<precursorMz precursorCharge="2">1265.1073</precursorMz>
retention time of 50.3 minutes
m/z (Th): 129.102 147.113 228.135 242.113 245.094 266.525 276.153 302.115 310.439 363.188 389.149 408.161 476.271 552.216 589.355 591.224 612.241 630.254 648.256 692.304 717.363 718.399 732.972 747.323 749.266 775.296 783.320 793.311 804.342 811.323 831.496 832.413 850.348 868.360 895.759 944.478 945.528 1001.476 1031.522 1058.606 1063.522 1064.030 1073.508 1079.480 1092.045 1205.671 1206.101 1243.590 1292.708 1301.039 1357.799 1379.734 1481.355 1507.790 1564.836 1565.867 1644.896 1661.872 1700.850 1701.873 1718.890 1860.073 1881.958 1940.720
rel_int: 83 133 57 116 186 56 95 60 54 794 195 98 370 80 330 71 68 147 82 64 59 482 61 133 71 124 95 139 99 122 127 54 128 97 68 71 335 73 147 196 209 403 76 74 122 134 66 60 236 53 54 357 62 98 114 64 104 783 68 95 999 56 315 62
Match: GTTSGPM[+15.9949]YGPGQSSFLNIELISEK, probability 0.99
PTMs: oxidation on M7 | Error: -4.1 ppm | Matched intensity: 80% | Cleavages seen: 19 of 23 | Source protein: Dihydropyrimidine dehydrogenase [NADP(+)] (DPYD, Q12882) | Residues: 593-616 | Order taken from the database: G1-S4, P6-M7
Interpreted peaks:
* 147.113 = y1+
* 276.153 = y2+
* 363.188 = y3+
* 476.271 = y4+
* 589.355 = y5+
* 718.399 = y6+
* 831.496 = y7+
* 945.528 = y8+
* 1058.606 = y9+
* 1205.671 = y10+
* 1292.708 = y11+
* 1379.734 = y12+
* 1507.790 = y13+
* 1564.836 = y14+
* 1661.872 = y15+
* 1718.890 = y16+
* 1881.958 = y17+
* 1063.522 = y19++
* 1092.045 = y20++
* 648.256 = b7+
* 811.323 = b8+
* 868.360 = b9+
* 129.102 = y1-H2O+
* 1701.873 = y16-NH3+
* 1031.522 = y19-CH4SO++
* 242.113 = b3-H2O+
* 630.254 = b7-H2O+
* 793.311 = b8-H2O+
* 850.348 = b9-H2O+
* 228.135 = internal LN
* 245.094 = internal PM[+15.9949]
* 302.115 = internal GPM[+15.9949]
* 389.149 = internal SGPM[+15.9949]
* 408.161 = internal PM[+15.9949]Y
* 1064.030 = y19++ isotope

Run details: Organism of origin: Homo sapiens. Proteins were cut into peptides with trypsin. MS/MS fragmentation: HCD.